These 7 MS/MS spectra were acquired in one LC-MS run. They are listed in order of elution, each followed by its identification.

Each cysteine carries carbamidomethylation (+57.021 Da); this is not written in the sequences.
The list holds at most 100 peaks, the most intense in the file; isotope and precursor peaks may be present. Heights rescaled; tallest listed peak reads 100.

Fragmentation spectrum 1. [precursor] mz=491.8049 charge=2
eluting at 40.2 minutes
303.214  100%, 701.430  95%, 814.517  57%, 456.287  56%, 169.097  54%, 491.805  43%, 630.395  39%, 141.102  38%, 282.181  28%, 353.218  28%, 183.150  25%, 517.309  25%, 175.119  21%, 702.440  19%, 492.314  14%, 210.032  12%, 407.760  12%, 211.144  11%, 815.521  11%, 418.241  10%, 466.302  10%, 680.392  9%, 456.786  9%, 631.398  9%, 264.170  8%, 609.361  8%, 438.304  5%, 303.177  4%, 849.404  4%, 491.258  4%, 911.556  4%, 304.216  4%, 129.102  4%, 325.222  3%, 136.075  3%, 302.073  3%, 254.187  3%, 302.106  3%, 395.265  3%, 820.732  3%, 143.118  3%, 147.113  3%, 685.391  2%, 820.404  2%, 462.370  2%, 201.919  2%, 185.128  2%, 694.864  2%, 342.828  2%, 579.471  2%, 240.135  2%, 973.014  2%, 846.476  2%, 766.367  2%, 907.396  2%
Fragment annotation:
175.119	y1 +R
303.214	y2 +K
418.241	y3 +D
517.309	y4 +V
630.395	y5 +I
701.430	y6 +A
814.517	y7 +I
407.760	y7++
456.287	y8++ +P
169.097	b2 +AP
282.181	b3 +I
353.218	b4 +A
466.302	b5 +I
680.392	b7 +VD
264.170	b3-H2O
141.102	a2
254.187	a3
325.222	a4
438.304	a5
491.805	precursor++
183.150	internal PI-CO
185.128	internal IA
211.144	internal PI
395.265	internal PIAI
609.361	internal PIAIVD
304.216	y2 13C
456.786	y8++ 13C
631.398	y5 13C
702.440	y6 13C
815.521	y7 13C
Ranked matches:
1. APIAIVDKR - 99%
Mods: none
Bonds covered: 8 of 8
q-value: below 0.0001

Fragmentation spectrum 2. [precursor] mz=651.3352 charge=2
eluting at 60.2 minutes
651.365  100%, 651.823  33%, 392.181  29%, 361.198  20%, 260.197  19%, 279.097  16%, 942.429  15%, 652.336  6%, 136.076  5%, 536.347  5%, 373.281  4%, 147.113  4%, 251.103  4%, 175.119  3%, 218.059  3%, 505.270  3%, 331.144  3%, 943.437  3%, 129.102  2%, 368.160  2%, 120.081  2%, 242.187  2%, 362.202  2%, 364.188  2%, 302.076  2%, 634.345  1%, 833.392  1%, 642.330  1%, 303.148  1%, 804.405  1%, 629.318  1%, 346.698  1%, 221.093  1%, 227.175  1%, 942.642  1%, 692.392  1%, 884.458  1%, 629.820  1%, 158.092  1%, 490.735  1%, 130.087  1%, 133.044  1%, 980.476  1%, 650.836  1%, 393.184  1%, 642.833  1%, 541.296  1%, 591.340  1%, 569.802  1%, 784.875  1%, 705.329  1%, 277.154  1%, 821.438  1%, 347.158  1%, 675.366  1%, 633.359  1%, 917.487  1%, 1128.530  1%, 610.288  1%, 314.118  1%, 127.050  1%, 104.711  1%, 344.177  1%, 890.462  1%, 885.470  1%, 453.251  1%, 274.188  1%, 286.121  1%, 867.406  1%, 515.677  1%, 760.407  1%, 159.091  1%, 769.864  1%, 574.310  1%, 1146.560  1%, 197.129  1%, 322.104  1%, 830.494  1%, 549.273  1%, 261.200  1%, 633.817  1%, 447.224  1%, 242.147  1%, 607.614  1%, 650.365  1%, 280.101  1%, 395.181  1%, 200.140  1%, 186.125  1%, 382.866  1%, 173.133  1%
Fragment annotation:
175.119	y1 +R
591.340	y4 +PYR
692.392	y5 +T
346.698	y5++
821.438	y6 +E
541.296	y8++ +FI
569.802	y9++ +G
221.093	b2 +YG
368.160	b3 +F
610.288	b5 +IE
158.092	y1-NH3
574.310	y4-NH3
675.366	y5-NH3
804.405	y6-NH3
917.487	y7-NH3
642.330	precursor-H2O++
120.081	imm. F
136.076	imm. Y
642.833	precursor-H2O++ 13C
Ranked matches:
1. YGFIETPYRR - 90%
Mods: none
Bonds covered: 7 of 9
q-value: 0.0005

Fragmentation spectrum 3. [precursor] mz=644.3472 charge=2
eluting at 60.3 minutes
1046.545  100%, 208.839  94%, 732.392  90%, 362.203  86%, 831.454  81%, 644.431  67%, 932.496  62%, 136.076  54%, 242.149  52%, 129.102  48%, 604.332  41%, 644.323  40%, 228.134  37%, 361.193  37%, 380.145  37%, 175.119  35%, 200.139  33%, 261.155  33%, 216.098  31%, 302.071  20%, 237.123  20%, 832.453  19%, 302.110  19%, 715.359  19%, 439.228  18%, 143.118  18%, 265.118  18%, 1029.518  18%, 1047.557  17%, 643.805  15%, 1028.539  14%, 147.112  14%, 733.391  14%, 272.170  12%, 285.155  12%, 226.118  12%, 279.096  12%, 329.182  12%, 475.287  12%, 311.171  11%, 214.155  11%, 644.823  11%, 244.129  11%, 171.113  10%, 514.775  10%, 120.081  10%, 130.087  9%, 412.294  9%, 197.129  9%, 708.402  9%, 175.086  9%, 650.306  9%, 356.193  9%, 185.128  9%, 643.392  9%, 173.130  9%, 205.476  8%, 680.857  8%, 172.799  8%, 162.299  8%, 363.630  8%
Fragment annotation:
147.112	y1 +K
261.155	y2 +N
362.203	y3 +T
475.287	y4 +L
604.332	y5 +E
732.392	y6 +Q
831.454	y7 +V
932.496	y8 +T
1046.545	y9 +N
242.149	b3 +AGI
356.193	b4 +N
129.102	y1-H2O
130.087	y1-NH3
244.129	y2-NH3
715.359	y6-NH3
1028.539	y9-H2O
1029.518	y9-NH3
514.775	y9-H2O++
439.228	b5-H2O
214.155	a3
143.118	internal GI-CO
171.113	internal GI
200.139	internal IN-CO
216.098	internal NT
228.134	internal IN
285.155	internal GIN
311.171	internal INT-H2O
329.182	internal INT
733.391	y6 13C
832.453	y7 13C
1047.557	y9 13C
Ranked matches:
1. AGINTVQELTNK - 99%
Mods: none
Bonds covered: 9 of 11
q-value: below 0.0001

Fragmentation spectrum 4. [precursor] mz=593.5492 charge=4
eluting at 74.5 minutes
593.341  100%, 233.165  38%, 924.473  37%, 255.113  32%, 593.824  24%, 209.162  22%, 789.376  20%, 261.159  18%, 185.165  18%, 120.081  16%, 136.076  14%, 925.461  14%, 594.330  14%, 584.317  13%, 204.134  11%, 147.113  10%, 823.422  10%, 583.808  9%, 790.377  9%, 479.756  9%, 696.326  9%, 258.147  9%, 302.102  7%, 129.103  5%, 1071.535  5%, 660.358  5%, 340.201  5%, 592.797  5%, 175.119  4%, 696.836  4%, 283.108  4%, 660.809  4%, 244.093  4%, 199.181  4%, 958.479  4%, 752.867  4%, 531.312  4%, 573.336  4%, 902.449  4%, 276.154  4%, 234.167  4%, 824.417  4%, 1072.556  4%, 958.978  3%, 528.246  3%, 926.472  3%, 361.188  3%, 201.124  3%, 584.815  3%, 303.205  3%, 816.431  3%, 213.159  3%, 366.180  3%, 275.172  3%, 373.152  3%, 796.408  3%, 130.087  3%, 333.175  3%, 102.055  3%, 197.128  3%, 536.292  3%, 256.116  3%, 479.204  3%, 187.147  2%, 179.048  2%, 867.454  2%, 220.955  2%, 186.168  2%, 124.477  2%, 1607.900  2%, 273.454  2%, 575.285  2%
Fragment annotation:
147.113	y1 +K
276.154	y2 +E
528.246	y4 +HD
660.809	y11++
696.326	y12++ +A
752.867	y13++ +L
958.479	y18++
213.159	b2 +IV
796.408	b8
867.454	b9 +A
129.103	y1-H2O
130.087	y1-NH3
258.147	y2-H2O
185.165	a2
102.055	imm. E
136.076	imm. Y
186.168	a2 13C
958.978	y18++ 13C
Ranked matches:
1. IVNEPTAAALAYGLDKTDHDEK - 90%
Mods: none
Bonds covered: 9 of 21
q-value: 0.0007
Protein match: Chaperone protein DnaK (dnaK, A0A3Q8CM07)
Likely also present: IFTYEEVVGK (2+, m/z 592.82): y2 204.134, b2 261.159, y3 303.205, y5 531.312, y6 660.358, y7 823.422, y8 924.473, y9 1071.535

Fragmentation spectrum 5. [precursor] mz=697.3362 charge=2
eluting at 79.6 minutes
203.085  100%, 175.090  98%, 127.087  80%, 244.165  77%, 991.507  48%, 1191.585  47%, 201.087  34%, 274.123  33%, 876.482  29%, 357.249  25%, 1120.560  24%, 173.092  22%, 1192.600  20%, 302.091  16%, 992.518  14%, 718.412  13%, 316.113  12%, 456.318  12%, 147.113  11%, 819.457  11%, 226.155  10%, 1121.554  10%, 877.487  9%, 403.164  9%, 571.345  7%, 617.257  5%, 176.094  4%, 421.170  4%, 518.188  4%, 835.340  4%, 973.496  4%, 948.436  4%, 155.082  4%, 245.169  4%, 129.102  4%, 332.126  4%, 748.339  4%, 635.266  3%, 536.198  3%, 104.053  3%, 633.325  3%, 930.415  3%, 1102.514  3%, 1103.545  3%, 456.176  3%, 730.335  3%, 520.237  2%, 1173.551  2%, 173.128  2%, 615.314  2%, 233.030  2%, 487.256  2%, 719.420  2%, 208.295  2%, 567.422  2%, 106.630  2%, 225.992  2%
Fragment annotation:
147.113	y1 +K
244.165	y2 +P
357.249	y3 +L
456.318	y4 +V
571.345	y5 +D
718.412	y6 +F
819.457	y7 +T
876.482	y8 +G
991.507	y9 +D
1120.560	y10 +E
1191.585	y11 +A
203.085	b2 +AM
274.123	b3 +A
403.164	b4 +E
518.188	b5 +D
129.102	y1-H2O
226.155	y2-H2O
973.496	y9-H2O
487.256	y9-H2O++
175.090	a2
173.092	internal AE-CO
201.087	internal AE
316.113	internal AED
332.126	internal MAE
421.170	internal DGTF
104.053	imm. M
176.094	a2 13C
245.169	y2 13C
719.420	y6 13C
877.487	y8 13C
992.518	y9 13C
1121.554	y10 13C
Ranked matches:
1. AMAEDGTFDVLPK - 99%
Mods: none
Bonds covered: 11 of 12
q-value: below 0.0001

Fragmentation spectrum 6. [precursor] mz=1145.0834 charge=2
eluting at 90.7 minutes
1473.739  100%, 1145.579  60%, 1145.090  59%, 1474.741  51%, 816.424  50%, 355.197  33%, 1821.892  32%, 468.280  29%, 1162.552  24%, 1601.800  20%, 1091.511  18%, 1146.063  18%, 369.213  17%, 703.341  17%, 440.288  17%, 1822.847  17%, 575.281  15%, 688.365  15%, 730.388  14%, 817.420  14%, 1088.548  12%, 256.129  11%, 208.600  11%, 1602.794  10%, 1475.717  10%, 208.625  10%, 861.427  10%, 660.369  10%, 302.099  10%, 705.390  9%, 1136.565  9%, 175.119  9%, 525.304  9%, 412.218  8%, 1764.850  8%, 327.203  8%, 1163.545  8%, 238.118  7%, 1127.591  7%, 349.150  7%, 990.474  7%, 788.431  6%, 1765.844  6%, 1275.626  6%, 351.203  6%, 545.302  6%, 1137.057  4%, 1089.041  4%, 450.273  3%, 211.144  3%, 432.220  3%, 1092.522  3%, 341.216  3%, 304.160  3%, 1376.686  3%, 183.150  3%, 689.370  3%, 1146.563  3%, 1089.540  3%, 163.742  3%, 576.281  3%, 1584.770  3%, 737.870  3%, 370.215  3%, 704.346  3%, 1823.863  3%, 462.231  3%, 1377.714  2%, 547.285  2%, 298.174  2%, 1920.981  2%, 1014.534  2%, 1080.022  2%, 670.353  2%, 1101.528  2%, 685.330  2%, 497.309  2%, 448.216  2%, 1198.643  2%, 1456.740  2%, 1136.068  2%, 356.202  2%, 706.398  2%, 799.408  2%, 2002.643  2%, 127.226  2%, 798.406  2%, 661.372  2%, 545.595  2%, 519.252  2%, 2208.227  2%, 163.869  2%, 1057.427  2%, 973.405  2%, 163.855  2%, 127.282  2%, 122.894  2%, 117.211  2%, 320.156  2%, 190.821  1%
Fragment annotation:
175.119	y1 +R
304.160	y2 +E
432.220	y3 +Q
545.302	y4 +L
730.388	y6 +GQ
861.427	y7 +M
990.474	y8 +E
1091.511	y9 +T
1162.552	y10 +A
1275.626	y11 +L
1376.686	y12 +T
1473.739	y13 +P
1601.800	y14 +Q
1764.850	y15 +Y
1821.892	y16 +G
1920.981	y17 +V
1088.548	y20++ +PSA
211.144	b2 +IP
298.174	b3 +S
369.213	b4 +A
468.280	b5 +V
525.304	b6 +G
688.365	b7 +Y
816.424	b8 +Q
1014.534	b10 +PT
1127.591	b11 +L
1198.643	b12 +A
1584.770	y14-NH3
1080.022	y20-NH3++
351.203	b4-H2O
450.273	b5-H2O
670.353	b7-H2O
798.406	b8-H2O
799.408	b8-NH3
183.150	a2
341.216	a4
440.288	a5
497.309	a6
660.369	a7
788.431	a8
1136.068	precursor-H2O++
1136.565	precursor-NH3++
238.118	internal PSA-H2O
256.129	internal PSA
349.150	internal GYQ
355.197	internal PSAV
412.218	internal PSAVG
448.216	internal VGYQ
575.281	internal PSAVGY
356.202	internal PSAV 13C
370.215	b4 13C
576.281	internal PSAVGY 13C
661.372	a7 13C
689.370	b7 13C
817.420	b8 13C
1089.041	y20++ 13C
1089.540	y20++ 13C2
1092.522	y9 13C
1137.057	precursor-NH3++ 13C
1474.741	y13 13C
1602.794	y14 13C
1765.844	y15 13C
Ranked matches:
1. IPSAVGYQPTLATEMGQLQER - 99%
Mods: none
Bonds covered: 19 of 20
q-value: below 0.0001

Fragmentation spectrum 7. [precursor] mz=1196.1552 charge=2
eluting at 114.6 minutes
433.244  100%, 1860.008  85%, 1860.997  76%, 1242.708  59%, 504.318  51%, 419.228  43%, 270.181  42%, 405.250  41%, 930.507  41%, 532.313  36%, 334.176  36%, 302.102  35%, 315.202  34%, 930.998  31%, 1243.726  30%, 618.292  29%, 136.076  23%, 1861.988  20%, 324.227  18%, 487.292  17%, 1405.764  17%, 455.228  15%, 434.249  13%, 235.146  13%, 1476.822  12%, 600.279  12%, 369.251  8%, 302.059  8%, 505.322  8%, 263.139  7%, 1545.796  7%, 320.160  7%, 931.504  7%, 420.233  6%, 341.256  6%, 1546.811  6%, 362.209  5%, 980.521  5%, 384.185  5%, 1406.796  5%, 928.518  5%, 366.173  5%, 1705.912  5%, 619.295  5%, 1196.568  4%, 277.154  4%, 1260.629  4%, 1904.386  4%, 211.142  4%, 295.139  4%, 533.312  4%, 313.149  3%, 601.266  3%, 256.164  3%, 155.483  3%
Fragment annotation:
315.202	y3 +PAK
1242.708	y12
1405.764	y13 +Y
1476.822	y14 +A
1705.912	y17 +GTA
1860.008	y19 +PG
930.507	y19++
270.181	b3 +VGI
433.244	b4 +Y
532.313	b5 +V
405.250	a4
504.318	a5
211.142	internal LP
235.146	internal YV-CO
263.139	internal YV
277.154	internal IY
313.149	internal PGGT
334.176	internal GIY
384.185	internal PGGTA
136.076	imm. Y
434.249	b4 13C
505.322	a5 13C
533.312	b5 13C
1860.997	y19 13C
1861.988	y19 13C2
Ranked matches:
1. VGIYVPGGTAAYPSTILMTALPAK - 90%
Mods: none
Bonds covered: 8 of 23
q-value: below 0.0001
Protein match: Histidinol dehydrogenase (hisD, A0A3Q8CKL1)

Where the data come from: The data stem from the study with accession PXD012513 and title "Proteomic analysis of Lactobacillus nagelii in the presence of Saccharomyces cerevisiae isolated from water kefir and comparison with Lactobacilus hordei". Digestion enzyme: trypsin. Acquired on Q Exactive HF with HCD.